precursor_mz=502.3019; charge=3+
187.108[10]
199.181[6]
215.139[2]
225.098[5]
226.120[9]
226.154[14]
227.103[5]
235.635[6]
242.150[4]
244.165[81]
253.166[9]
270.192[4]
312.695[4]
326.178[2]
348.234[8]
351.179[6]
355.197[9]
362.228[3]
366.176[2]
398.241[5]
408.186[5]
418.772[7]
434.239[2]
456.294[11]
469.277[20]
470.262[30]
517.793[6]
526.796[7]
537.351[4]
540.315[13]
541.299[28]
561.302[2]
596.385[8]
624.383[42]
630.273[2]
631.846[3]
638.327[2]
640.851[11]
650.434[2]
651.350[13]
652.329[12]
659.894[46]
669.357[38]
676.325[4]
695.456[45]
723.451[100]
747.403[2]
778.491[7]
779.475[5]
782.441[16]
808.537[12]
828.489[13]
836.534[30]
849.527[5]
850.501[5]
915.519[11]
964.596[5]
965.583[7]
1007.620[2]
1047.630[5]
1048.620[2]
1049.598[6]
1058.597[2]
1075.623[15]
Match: SVLRPAVLQAPQ[+0.9840]PK
Match probability: 0.95
Mods: deamidation on Q12
Intensity explained: 71%
Bonds covered: 8 of 13
Protein's organism: Homo sapiens
Annotated peaks: {"723.451": "b7", "244.165": "y2", "659.894": "y12(2+)", "695.456": "a7", "624.383": "b6", "669.357": "y6", "836.534": "b8", "470.262": "y4", "541.299": "y5", "782.441": "y7", "226.154": "y2-18", "652.329": "y6-17", "808.537": "a8", "456.294": "b4", "187.108": "b2", "355.197": "y3-18", "596.385": "a6", "418.772": "b8(2+)", "1049.598": "y10", "235.635": "y4(2+)", "227.103": "PQ[+0.9840] internal", "964.596": "b9", "312.695": "b6(2+)", "270.192": "LR internal", "242.150": "LQ internal", "362.228": "b7(2+)"}

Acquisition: Taxonomy: Homo sapiens. Sample conditions: run type: fraction series; material: cell lysate tryptic digest; method: 2D SCX-RP UHPLC-MS/MS, short gradients; fraction: SCX 100 mM salt step. For digestion, trypsin was used. Fragmentation technique: HCD.